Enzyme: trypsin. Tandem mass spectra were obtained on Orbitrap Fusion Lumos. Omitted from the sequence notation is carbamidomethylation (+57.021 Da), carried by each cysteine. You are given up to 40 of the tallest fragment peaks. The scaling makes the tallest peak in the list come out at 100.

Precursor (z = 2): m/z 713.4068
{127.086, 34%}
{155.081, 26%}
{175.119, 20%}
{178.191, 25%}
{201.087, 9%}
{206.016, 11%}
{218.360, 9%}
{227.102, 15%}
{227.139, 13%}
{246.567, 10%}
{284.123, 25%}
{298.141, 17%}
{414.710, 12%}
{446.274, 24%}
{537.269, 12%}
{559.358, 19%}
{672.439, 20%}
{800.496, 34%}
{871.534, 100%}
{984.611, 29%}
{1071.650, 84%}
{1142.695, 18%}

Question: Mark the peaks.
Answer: 127.09: a2; 155.08: b2; 175.12: y1; 201.09: int(EA); 227.10: int(PE); 284.12: b3; 298.14: int(PEA); 446.27: y4; 537.27: b6-H2O; 559.36: y5; 672.44: y6; 800.50: y7; 871.53: y8; 984.61: y9; 1071.65: y10; 1142.70: y11

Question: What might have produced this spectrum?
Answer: {"GPEASLAQLISALR": "near certain"}

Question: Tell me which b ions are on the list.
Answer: b2 and b3.